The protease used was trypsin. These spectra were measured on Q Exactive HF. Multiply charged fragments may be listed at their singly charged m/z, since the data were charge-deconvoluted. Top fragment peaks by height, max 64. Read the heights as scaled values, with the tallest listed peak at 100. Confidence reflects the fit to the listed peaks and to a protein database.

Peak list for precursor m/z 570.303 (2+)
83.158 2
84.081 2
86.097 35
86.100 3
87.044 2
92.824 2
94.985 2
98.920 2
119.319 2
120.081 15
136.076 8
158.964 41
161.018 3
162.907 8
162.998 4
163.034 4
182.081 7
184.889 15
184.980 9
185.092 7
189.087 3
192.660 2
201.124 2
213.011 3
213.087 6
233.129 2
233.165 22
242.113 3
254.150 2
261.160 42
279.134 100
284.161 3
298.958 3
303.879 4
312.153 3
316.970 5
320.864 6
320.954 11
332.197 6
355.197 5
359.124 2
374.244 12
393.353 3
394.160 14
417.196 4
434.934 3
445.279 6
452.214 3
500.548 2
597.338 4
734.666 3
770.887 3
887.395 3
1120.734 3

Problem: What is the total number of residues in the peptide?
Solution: A total of 10 residues.

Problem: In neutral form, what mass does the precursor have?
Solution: With 1.00728 as the proton mass, (m/z − 1.00728) × 2 = 1138.591 Da.

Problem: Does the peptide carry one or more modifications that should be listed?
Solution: No reportable modification.

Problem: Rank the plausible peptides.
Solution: IFIASTIDPY [almost certain]

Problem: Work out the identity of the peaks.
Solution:
279.134 y2+
261.160 b2+
86.097 L/I immonium
233.165 a2+
120.081 F immonium
394.160 y3+
374.244 b3+
136.076 Y immonium
182.081 y1+
185.092 internal-DP-CO
213.087 internal-DP
445.279 b4+
332.197 internal-FIA
417.196 internal-STID
189.087 internal-ST

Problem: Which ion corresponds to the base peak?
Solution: m/z 279.134, ion y2+, the last 2 residues (PY), charge 1+.

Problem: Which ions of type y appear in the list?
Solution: y1, y2 and y3.

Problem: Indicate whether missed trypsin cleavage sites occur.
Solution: No.